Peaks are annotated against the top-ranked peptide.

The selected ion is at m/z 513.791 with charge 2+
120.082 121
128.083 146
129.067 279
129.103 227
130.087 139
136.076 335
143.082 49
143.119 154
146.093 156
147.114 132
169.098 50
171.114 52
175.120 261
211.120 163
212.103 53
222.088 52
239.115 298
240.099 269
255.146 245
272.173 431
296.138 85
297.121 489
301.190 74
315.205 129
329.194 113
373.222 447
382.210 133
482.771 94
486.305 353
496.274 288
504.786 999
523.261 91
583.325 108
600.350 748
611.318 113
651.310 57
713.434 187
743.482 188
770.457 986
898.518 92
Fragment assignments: 143.119 [int GL-CO]; 171.114 [int GL]; 175.120 [y1]; 239.115 [b2-H2O]; 240.099 [b2-NH3]; 255.146 [y2-NH3]; 272.173 [y2]; 296.138 [b3-H2O]; 297.121 [b3-NH3]; 373.222 [y3]; 486.305 [y4]; 504.786 [parent-H2O++]; 523.261 [b5-H2O]; 583.325 [y5-NH3]; 600.350 [y5]; 713.434 [y6]; 770.457 [y7]; 898.518 [y8]
Putative peptide: QQGLNITPR [almost certain]
Modified residues: none
Monoisotopic mass: 1025.5618 Da
Matched intensity: 67%
Cleavages seen: 8 of 8
Precursor neutral mass: 1025.567 Da

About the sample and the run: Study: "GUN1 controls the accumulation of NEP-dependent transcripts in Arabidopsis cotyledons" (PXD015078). The sample is from Arabidopsis thaliana. Recorded for this sample: strain: Col-0; genotype: wild type; material: seedlings (cotyledons); treatment: lincomycin; time: 6 days after sowing; extract: soluble protein fraction. The protease used was trypsin. MS/MS acquired on Q Exactive.